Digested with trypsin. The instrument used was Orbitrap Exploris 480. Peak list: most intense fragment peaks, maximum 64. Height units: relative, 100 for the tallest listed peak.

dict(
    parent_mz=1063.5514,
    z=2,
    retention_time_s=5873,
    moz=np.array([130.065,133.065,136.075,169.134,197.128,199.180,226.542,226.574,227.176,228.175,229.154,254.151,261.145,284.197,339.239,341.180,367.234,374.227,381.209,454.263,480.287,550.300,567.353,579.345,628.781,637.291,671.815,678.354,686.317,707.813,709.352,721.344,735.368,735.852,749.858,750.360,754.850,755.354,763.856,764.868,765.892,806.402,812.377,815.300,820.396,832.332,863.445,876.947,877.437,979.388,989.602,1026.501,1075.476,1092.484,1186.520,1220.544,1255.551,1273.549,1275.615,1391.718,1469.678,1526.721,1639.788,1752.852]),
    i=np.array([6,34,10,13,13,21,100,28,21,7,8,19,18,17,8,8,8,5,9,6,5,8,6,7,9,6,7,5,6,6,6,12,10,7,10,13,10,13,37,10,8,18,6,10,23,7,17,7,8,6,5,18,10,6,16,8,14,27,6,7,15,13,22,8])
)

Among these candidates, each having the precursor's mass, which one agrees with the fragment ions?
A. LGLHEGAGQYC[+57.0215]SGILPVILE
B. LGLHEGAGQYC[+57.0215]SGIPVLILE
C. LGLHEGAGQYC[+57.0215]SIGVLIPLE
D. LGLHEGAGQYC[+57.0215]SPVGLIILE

It's D: LGLHEGAGQYC[+57.0215]SPVGLIILE. b and y ions matched to peaks: 14 for A, 16 for B, 11 for C and 19 for D.

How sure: 0.99
Peak identities:
- Imm-Y, 136.075
- internal PV-28, 169.134
- internal PV, 197.128
- internal LI-28, 199.180
- internal LI, 227.176
- internal PVG, 254.151
- y2, 261.145
- b3, 284.197
- internal SPVG, 341.180
- internal PVGL, 367.234
- y3, 374.227
- b5, 550.300
- b12-17(2+), 628.781
- b12(2+), 637.291
- b7, 678.354
- b8, 735.368
- b15-18(2+), 754.850
- b15-17(2+), 755.354
- b15(2+), 763.856
- b16(2+), 820.396
- b9, 863.445
- b17(2+), 876.947
- b10, 1026.501
- b11, 1186.520
- b12-18, 1255.551
- b12, 1273.549
- y12, 1391.718
- b14, 1469.678
- b15, 1526.721
- b16, 1639.788
- b17, 1752.852